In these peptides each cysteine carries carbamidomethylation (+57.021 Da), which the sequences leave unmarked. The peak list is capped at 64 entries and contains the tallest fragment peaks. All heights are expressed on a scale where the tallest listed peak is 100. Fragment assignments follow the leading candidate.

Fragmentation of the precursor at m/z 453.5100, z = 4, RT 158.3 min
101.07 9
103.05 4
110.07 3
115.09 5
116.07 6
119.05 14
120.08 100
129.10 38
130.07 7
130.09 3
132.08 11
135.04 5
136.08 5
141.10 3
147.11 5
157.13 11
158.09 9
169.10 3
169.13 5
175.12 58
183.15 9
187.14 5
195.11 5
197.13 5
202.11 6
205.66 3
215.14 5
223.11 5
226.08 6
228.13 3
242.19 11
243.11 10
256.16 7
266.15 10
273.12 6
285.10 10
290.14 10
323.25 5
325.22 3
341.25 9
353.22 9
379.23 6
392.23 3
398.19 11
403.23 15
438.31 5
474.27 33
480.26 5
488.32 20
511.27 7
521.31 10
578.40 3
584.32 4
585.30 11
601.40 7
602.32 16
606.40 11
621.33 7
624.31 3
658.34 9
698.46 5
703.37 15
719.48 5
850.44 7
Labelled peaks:
immonium Q 101.07
immonium F 120.08
int. PA-CO 141.10
y1-NH3 158.09
int. PA 169.10
int. VP-CO 169.13
y1 175.12
int. PP 195.11
int. VP 197.13
int. IN 228.13
b2 242.19
int. NQ 243.11
int. PPA 266.15
y2-NH3 273.12
y2 290.14
b3-H2O 323.25
int. KVP 325.22
b3 341.25
int. PPAI 379.23
y3 403.23
b4 438.31
y4 474.27
a6 578.40
y5-H2O 584.32
y5-NH3 585.30
y5 602.32
b6 606.40
int. PPAINQ 621.33
y6 703.37
b7 719.48
y7 850.44
Possible identities:
1. LKVPPAINQFTQALDR (prob. 0.99)
Molecular formula: C82H135N23O23
From protein: Large ribosomal subunit protein eL8 (RPL7A, P62424)
Observed mass: 1810.011 Da
Order not shown by the fragments: L1-K2, P5-A6, N8-Q9

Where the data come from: The sample analysed here came from Homo sapiens. Interleukin 1-beta stimulated fibroblasts fractionated into nuclear proteins; bottom-up digestion, data-dependent LC-MS/MS on a Q Exactive Orbitrap, MaxQuant label-free quantification. Sample details: material: fibroblast cells; treatment: interleukin 1-beta; extract: nuclear protein fraction; method: data-dependent LC-MS/MS, Q Exactive, label-free. The sample was digested using trypsin. Fragmentation | HCD.